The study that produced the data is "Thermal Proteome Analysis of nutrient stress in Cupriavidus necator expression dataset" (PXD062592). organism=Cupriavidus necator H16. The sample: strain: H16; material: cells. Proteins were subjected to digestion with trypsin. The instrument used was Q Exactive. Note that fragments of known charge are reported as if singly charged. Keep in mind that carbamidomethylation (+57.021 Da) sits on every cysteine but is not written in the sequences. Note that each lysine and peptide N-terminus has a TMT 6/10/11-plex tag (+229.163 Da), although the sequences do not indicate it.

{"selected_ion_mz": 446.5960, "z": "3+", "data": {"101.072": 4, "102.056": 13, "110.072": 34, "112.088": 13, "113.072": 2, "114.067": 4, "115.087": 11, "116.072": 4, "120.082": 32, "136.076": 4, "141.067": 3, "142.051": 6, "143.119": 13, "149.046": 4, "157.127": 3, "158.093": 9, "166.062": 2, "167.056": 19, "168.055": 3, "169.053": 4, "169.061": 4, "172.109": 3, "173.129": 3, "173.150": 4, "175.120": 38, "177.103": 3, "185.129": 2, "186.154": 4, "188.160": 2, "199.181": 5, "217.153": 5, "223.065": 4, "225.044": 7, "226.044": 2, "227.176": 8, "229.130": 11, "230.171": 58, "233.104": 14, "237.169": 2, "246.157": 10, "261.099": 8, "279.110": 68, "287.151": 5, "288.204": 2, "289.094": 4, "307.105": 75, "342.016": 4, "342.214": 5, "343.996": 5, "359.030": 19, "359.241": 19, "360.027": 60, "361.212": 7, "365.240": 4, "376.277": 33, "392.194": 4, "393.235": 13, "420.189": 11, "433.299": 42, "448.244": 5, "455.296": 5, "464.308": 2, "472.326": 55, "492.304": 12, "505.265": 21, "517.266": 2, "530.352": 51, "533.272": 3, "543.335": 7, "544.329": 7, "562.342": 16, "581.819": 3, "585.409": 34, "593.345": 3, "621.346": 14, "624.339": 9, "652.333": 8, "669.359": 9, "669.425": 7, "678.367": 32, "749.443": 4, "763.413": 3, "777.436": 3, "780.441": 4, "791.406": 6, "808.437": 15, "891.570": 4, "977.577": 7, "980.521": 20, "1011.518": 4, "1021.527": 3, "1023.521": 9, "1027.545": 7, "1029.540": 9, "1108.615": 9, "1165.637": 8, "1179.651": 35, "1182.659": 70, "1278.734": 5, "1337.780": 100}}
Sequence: MSGFRPGK [0.99]
Mods: only the fixed ones; Cleavages seen: 7 of 7; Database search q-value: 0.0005; Organism: Cupriavidus necator; Stretches of unproven order: none
Annotation:
376.277,y1
433.299,y2
217.153,y2^2
530.352,y3
977.577,y7
361.212,b1
448.244,b2
505.265,b3
652.333,b4
808.437,b5
669.425,y4-NH3
791.406,b5-NH3
624.339,a4
780.441,a5
1337.780,prec
112.088,R-NH3 immonium
120.082,F immonium
230.171,whole tag